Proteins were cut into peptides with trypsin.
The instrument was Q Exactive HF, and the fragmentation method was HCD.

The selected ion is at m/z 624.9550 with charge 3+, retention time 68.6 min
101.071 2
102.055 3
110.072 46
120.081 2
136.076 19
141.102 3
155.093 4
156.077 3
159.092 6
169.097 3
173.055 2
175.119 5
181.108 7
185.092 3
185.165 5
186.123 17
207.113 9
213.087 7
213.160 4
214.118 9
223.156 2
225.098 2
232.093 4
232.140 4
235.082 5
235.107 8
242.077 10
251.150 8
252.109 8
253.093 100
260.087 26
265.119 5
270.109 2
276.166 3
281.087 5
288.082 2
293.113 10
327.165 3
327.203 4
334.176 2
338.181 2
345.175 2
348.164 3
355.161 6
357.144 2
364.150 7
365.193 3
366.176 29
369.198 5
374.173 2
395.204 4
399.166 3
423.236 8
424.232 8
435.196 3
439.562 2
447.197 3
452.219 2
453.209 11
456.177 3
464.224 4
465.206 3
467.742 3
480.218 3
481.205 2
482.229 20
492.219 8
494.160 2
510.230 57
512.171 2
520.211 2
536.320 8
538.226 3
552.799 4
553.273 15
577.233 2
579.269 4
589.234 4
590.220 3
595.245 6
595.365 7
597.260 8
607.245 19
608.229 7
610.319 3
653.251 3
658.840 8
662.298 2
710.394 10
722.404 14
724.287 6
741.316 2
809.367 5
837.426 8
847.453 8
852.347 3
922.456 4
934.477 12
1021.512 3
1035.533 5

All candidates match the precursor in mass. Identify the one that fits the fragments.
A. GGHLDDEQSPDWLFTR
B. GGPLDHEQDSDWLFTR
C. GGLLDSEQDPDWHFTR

Option: A; peptide: GGHLDDEQSPDWLFTR. The counts of b and y ions that match are 15 for A, 6 for B and 3 for C.

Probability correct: 99%
Labelled peaks: Q immonium at 101.07, E immonium at 102.06, H immonium at 110.07, F immonium at 120.08, W immonium at 159.09, y1+ at 175.12, b3+ at 252.11, y2+ at 276.17, b4+ at 365.19, y3+ at 423.24, y7++ at 467.74, b5+ at 480.22, y4+ at 536.32, b6-H2O+ at 577.23, b6+ at 595.25, y5+ at 722.40, b7+ at 724.29, y6+ at 837.43, b8+ at 852.35, y7+ at 934.48, y8+ at 1021.51